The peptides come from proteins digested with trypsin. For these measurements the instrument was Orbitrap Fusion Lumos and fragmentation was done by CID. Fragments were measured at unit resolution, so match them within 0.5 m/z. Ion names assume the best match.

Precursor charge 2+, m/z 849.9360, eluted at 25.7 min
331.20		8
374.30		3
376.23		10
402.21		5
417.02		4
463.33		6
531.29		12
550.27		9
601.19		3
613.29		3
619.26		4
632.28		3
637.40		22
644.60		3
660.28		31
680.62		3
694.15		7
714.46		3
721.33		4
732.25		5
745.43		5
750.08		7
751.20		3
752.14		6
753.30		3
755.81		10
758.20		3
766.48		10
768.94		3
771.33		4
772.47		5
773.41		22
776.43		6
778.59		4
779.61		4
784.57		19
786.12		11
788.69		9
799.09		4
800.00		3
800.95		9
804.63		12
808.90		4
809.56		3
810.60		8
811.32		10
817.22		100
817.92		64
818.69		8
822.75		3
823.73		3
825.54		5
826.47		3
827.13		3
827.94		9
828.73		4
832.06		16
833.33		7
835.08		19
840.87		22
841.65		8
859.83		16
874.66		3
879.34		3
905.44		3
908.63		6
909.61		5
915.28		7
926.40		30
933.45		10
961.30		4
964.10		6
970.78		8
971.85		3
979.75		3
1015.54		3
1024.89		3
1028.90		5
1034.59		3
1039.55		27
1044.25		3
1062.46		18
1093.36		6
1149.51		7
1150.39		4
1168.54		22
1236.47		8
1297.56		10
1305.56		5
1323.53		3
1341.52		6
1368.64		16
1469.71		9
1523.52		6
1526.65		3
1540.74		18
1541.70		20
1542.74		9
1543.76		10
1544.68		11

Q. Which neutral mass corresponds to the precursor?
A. The neutral mass is 1697.857 Da, from (m/z − 1.00728) × 2.

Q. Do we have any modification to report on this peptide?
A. Yes, the following: a TMT 6/10/11-plex tag on the N-terminus, carbamidomethylation on C6 and a TMT 6/10/11-plex tag on K11.

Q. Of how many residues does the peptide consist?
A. 11 residues.

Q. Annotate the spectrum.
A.
- y1 +K(tmt), 376.23
- y2 +S, 463.33
- y3 +S, 550.27
- y4 +S, 637.40
- y5 +E, 766.48
- y6 +C(cam), 926.40
- y7 +I, 1039.55
- y8 +E, 1168.54
- y9 +E, 1297.56
- y10 +A, 1368.64
- b1 +(tmt)-T, 331.20
- b2 +A, 402.21
- b3 +E, 531.29
- b4 +E, 660.28
- b5 +I, 773.41
- b6 +C(cam), 933.45
- b7 +E, 1062.46
- b8 +S, 1149.51
- b9 +S, 1236.47
- b10 +S, 1323.53
- b10-H2O, 1305.56
- a2, 374.30
- a4, 632.28
- a5, 745.43
- a6, 905.44
- precursor-H2O++, 840.87
- b8 isotope, 1150.39

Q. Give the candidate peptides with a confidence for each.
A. (tmt)-TAEEIC(cam)ESSSK(tmt), very high, 99%

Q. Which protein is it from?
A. GTP-binding protein 2 (GTPBP2, Q9BX10), residues 244 to 254.

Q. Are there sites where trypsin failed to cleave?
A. None.

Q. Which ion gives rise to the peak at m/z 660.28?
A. mz=660.28; ion=b4; description=the first 4 residues (TAEE), charge 1+